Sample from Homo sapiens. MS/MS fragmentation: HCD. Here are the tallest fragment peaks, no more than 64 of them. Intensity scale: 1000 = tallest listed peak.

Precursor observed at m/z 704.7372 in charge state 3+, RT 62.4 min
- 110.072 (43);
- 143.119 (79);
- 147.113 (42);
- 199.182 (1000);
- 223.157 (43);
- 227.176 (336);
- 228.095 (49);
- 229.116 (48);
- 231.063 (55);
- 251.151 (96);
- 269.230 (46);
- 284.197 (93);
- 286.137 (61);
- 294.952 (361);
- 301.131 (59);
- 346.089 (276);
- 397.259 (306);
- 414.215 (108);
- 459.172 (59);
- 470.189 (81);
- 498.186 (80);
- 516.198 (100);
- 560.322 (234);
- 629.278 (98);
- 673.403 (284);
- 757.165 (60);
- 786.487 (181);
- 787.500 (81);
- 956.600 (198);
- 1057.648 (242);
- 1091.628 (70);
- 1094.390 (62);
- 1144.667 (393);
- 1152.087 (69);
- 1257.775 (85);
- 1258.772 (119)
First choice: LIGIDDDLLSTGIILYHLK
Confidence in the match: 99%
Molecular formula: C98H162N22O29
Precursor error: +0.9 ppm
Bond coverage: 11 of 18
From protein: Kinesin-like protein KIF16B (KIF16B, Q96L93)
Location: 456-474
Neutral mass: 2111.190 Da
Residues the ladder does not order: I4-L8, G12-I13, H17-L18
Annotated peaks:
- immonium H, 110.072
- y1, 147.113
- a2, 199.182
- HL-CO internal, 223.157
- b2, 227.176
- DD internal, 231.063
- HL internal, 251.151
- b3, 284.197
- YH internal, 301.131
- DDD internal, 346.089
- y3, 397.259
- LYH internal, 414.215
- IDDD internal, 459.172
- y4, 560.322
- y5, 673.403
- y6, 786.487
- y8, 956.600
- y9, 1057.648
- y10, 1144.667
- y11, 1257.775
- y11 isotope, 1258.772